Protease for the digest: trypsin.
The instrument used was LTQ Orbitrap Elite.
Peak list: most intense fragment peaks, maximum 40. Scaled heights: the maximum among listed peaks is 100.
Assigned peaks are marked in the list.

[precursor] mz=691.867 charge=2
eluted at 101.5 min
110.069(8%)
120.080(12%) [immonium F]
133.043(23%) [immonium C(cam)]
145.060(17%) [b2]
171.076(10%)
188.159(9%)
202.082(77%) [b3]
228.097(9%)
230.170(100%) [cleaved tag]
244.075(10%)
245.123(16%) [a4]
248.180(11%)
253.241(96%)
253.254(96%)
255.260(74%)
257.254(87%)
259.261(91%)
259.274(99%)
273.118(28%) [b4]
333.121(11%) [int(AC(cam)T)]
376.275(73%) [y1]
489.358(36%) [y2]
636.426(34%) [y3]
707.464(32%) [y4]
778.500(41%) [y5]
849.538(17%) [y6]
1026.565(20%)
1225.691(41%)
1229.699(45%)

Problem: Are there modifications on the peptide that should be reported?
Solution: Yes. What should be reported: carbamidomethylation on C5 and a TMT 6/10/11-plex tag on K12.

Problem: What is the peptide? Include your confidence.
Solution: SGGAC(cam)TAAAFLK(tmt), probability 99%